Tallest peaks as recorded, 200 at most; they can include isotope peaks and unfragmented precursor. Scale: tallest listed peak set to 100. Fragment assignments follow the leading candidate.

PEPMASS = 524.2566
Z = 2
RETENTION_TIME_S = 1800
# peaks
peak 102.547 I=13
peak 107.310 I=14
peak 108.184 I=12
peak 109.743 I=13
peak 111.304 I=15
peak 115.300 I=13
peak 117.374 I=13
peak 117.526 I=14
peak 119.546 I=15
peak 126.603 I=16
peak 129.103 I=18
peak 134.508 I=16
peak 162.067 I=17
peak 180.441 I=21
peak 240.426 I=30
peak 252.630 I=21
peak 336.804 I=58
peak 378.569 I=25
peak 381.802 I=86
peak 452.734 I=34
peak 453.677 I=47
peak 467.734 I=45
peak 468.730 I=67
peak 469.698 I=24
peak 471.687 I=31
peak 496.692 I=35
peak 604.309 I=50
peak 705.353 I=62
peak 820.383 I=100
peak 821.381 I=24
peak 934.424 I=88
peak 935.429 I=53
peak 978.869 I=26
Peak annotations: 604.309 = y5, 705.353 = y6 +T, 820.383 = y7 +D, 934.424 = y8 +N, 821.381 = y7 isotope, 935.429 = y8 isotope
Top hit: INDTDLSNR
P(correct): 99%
PTMs: none | Calculated monoisotopic mass: 1046.4993 Da | Error: -0.6 ppm | Share of listed intensity explained: 34% | Cleavages seen: 4 of 8 | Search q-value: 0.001 | Protein match: PHAX domain-containing protein, putative (PBANKA_0506100, A0A509AG33) | Species: Plasmodium berghei | Measured neutral mass: 1046.499 Da | Order not fixed by the main ion series: D5-R9

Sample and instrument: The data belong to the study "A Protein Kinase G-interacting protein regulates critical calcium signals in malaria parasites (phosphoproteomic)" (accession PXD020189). The origin of the sample is Plasmodium berghei ANKA. The protease here was trypsin. Measurements were performed with Orbitrap Fusion Lumos as the instrument.